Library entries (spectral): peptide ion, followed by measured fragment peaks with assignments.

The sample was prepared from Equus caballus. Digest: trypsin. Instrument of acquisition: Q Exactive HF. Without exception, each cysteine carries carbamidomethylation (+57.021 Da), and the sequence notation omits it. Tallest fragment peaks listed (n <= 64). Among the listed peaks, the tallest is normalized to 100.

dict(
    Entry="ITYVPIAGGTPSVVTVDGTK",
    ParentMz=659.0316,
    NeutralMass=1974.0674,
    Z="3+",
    data=[(130.087, 11, "y1-NH3"), (136.076, 100, "Imm-Y"), (142.123, 15), (147.113, 13, "y1"), (157.098, 15, "int(PS-CO)"), (157.134, 6), (167.082, 20, "int(PS-H2O)"), (171.150, 6), (173.129, 10, "int(VT-CO)"), (183.150, 79, "int(PI-CO)"), (185.092, 21, "int(PS)"), (187.108, 6, "int(SV)"), (187.144, 32, "a2"), (197.129, 24, "b2-H2O"), (201.124, 11, "int(VT)"), (211.144, 31, "int(PI)"), (215.139, 26, "b2"), (235.144, 26, "int(YV-CO)"), (237.124, 11, "int(TY-CO)"), (248.161, 6, "y2"), (263.139, 7, "int(YV)"), (265.119, 15, "int(TY)"), (266.150, 18, "int(PSV-H2O)"), (269.125, 5), (282.181, 26, "int(PIA)"), (284.161, 17, "int(PSV)"), (287.135, 6, "int(AGGT)"), (303.746, 7), (303.767, 6), (305.182, 39, "y3"), (315.170, 6), (339.203, 6, "int(PIAG)"), (355.234, 8), (360.192, 59, "b3-H2O"), (366.177, 5), (368.229, 6), (378.202, 13, "b3"), (383.230, 9, "int(PSVV)"), (396.223, 6, "int(PIAGG)"), (420.209, 26, "y4"), (449.277, 10, "a4"), (451.268, 5), (466.266, 6), (477.270, 9, "b4"), (479.261, 18), (497.271, 11, "int(PIAGGT)"), (519.277, 18, "y5"), (574.323, 7, "b5"), (602.317, 5, "y6-H2O"), (620.326, 56, "y6"), (663.348, 6), (687.404, 6, "b6"), (698.372, 5), (719.394, 49, "y7"), (790.405, 7), (818.463, 26, "y8"), (905.498, 24, "y9"), (984.532, 8, "y10-H2O"), (1002.547, 42, "y10"), (1199.623, 6, "y13-H2O"), (1217.632, 5, "y13"), (1270.661, 12, "y14-H2O"), (1288.667, 6, "y14"), (1289.676, 7, "y14 13C")]
)
Probability: 0.99

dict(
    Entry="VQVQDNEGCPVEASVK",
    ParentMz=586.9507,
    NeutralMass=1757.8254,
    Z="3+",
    data=[(130.087, 7, "y1-NH3"), (133.043, 42, "Imm-C(cam)"), (136.076, 11), (143.119, 6), (147.113, 22, "y1"), (169.110, 5), (169.134, 39, "int(PV-CO)"), (171.076, 6), (183.113, 7), (191.894, 5), (197.129, 26, "int(PV)"), (197.771, 11), (197.784, 25), (197.801, 9), (211.107, 11, "b2-NH3"), (226.082, 6), (228.135, 85, "b2"), (244.093, 7, "int(QD)"), (253.346, 5), (259.767, 5), (270.144, 7), (285.155, 6), (303.758, 24), (320.433, 5), (323.422, 5), (326.171, 30, "int(PVE)"), (327.203, 22, "b3"), (333.214, 9, "y3"), (341.219, 6), (343.162, 6, "int(VQD)"), (373.143, 6), (388.013, 6), (388.767, 5), (392.748, 6), (397.208, 11, "int(PVEA)"), (404.251, 25, "y4"), (485.247, 7), (533.294, 25, "y5"), (565.298, 10), (570.288, 5, "b5"), (582.842, 6), (634.379, 6), (729.414, 100, "y7"), (1259.293, 5), (1384.563, 7), (1657.122, 6)]
)
Probability: 0.99

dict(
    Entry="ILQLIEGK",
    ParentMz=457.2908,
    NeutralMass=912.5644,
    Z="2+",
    data=[(136.076, 100), (144.782, 2), (146.419, 2), (147.113, 10, "y1"), (158.093, 4), (159.092, 4), (175.119, 32), (183.113, 3), (186.124, 3, "y2-H2O"), (196.840, 2), (197.061, 10), (197.073, 14), (199.181, 16, "a2"), (201.124, 3), (204.135, 15, "y2"), (215.139, 4), (221.780, 3), (227.176, 4, "b2"), (242.150, 5), (249.160, 30), (253.134, 2), (265.119, 4), (293.114, 5), (303.757, 12), (315.167, 5, "y3-H2O"), (333.177, 11, "y3"), (345.225, 6), (355.234, 4, "b3"), (410.249, 3), (446.263, 3, "y4"), (474.268, 3), (620.306, 3), (637.330, 36), (653.322, 3), (659.102, 2), (670.378, 4, "y6-NH3"), (687.397, 4), (750.415, 4)]
)
Probability: 0.99